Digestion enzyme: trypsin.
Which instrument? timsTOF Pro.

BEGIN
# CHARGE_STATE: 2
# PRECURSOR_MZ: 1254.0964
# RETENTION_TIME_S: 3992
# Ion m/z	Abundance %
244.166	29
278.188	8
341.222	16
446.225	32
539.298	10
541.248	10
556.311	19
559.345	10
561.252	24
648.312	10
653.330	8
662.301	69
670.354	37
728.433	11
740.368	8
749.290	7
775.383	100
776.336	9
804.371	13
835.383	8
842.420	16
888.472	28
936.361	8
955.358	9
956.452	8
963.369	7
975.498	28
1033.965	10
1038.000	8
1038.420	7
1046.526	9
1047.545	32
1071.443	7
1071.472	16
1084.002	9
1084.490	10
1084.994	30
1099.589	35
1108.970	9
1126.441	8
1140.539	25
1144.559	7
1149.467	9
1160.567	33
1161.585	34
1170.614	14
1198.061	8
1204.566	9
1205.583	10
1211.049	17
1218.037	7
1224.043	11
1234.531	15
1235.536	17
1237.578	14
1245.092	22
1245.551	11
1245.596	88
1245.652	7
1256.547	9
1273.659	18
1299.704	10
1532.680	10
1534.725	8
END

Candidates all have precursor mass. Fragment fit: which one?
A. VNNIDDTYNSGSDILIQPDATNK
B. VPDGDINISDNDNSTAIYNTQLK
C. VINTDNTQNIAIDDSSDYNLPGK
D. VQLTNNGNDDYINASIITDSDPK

Candidate D, VQLTNNGNDDYINASIITDSDPK. b and y ion matches: 2 for A, 2 for B, 2 for C and 20 for D.

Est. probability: 99%
Peaks accounted for: 244.17 = y2 | 341.22 = b3 | 446.23 = y4 | 556.31 = b5 | 561.25 = y5 | 653.33 = b6-NH3 | 662.30 = y6 | 670.35 = b6 | 775.38 = y7 | 888.47 = y8 | 956.45 = b9 | 975.50 = y9 | 1046.53 = y10 | 1071.47 = b10 | 1084.00 = y20^2+ | 1140.54 = y21^2+ | 1160.57 = y11 | 1204.57 = y22^2+ | 1234.53 = b11 | 1235.54 = b11 13C | 1245.09 = parent-H2O^2+ | 1245.60 = parent-NH3^2+ | 1273.66 = y12 | 1532.68 = b14 | 1534.73 = y14-NH3